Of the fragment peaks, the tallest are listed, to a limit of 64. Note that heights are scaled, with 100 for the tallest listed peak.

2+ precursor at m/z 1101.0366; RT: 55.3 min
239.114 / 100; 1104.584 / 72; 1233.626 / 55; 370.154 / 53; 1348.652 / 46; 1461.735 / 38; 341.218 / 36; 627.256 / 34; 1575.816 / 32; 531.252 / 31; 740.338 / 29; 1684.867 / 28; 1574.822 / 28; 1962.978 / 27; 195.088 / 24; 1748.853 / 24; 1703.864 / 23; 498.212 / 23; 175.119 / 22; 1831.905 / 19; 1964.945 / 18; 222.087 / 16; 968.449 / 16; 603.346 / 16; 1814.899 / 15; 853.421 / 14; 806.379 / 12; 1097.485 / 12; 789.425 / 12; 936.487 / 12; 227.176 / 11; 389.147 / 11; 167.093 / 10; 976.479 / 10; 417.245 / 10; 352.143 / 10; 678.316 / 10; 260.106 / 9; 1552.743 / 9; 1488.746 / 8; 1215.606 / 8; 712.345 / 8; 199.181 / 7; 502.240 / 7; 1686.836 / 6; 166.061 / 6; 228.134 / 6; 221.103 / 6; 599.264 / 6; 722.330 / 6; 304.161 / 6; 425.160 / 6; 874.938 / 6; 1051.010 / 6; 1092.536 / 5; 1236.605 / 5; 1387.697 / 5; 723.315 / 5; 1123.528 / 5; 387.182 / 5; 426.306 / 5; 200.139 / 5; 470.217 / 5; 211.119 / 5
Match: THMQELLDEPAFWSVLER
How sure: almost certain
Alternatives: none
Modifications: none | Elemental formula: C99H149N25O30S | Precursor error: -1.7 ppm | Explained intensity: 70% | Bond coverage: 14 of 17 | Protein match: DNA phosphorothioation protein DptG (dptG, E2D682) | Residues: 60-77 | Organism: Salmonella enterica | Measured neutral mass: 2200.059 Da
What each peak is:
175.119  y1
199.181  internal LL-CO
211.119  a2
221.103  b2-H2O
227.176  internal LL
239.114  b2
260.106  internal MQ
304.161  y2
352.143  b3-H2O
370.154  b3
389.147  internal MQE
417.245  y3
470.217  a4
498.212  b4
599.264  a5
603.346  y5
627.256  b5
712.345  a6
722.330  b6-H2O
723.315  b6-NH3
740.338  b6
789.425  y6
853.421  b7
936.487  y7
968.449  b8
1097.485  b9
1104.584  y9
1215.606  y10-H2O
1233.626  y10
1348.652  y11
1461.735  y12
1574.822  y13
1575.816  y13+i
1686.836  y14-NH3
1703.864  y14
1814.899  y15-NH3
1831.905  y15

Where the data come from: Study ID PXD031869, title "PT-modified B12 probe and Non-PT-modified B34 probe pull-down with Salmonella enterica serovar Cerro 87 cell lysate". The sample derives from Salmonella enterica subsp. enterica serovar Cerro. The sample was digested using trypsin. Spectrometer: Q Exactive.